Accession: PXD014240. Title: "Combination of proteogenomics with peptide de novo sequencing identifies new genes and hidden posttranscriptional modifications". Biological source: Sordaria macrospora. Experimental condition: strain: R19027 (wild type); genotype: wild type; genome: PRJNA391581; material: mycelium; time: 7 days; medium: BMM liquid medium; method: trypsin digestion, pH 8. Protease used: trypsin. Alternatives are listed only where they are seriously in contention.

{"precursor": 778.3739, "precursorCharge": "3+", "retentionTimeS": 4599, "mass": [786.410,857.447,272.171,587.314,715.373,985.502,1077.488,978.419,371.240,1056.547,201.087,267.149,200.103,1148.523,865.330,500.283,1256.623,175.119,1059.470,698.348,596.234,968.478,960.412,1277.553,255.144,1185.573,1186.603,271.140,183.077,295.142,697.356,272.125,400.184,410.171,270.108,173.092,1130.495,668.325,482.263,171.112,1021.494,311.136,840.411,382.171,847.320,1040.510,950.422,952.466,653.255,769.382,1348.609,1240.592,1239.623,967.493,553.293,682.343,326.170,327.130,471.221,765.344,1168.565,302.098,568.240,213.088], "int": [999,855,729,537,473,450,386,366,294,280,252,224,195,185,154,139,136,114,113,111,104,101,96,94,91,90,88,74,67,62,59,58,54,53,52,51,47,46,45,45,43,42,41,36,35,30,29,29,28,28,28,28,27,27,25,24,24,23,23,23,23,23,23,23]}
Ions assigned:
  175.119 y1 +R
  272.171 y2 +P
  371.240 y3 +V
  500.283 y4 +E
  587.314 y5 +S
  715.373 y6 +Q
  786.410 y7 +A
  857.447 y8 +A
  985.502 y9 +Q
  1056.547 y10 +A
  1256.623 y12 +AE
  295.142 b2 +FF
  410.171 b3 +D
  596.234 b5 +GE
  653.255 b6 +G
  865.330 b8 +PD
  978.419 b9 +L
  1077.488 b10 +V
  1148.523 b11 +A
  1348.609 b13 +EA
  255.144 y2-NH3
  697.356 y6-H2O
  698.348 y6-NH3
  769.382 y7-NH3
  967.493 y9-H2O
  968.478 y9-NH3
  1168.565 y11-NH3
  847.320 b8-H2O
  960.412 b9-H2O
  1059.470 b10-H2O
  267.149 a2
  382.171 a3
  568.240 a5
  950.422 a9
  171.112 VA internal
  173.092 AE-CO internal
  183.077 AE-H2O internal
  200.103 AQ internal
  201.087 AE internal
  213.088 PD internal
  270.108 GPD internal
  271.140 AQA internal
  272.125 AEA internal
  302.098 DGE internal
  326.170 PDL internal
  400.184 AEAQ internal
Shortlist:
1. FFDGEGPDLVAEAQAAQSEVPR | high
Mods: none | Formula: C102H153N27O36 | Theoretical neutral mass: 2332.0972 Da | Backbone bonds with an ion: 18 of 21 | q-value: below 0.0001 | Neutral mass: 2332.100 Da | Order not shown by the fragments: G4-E5, P7-D8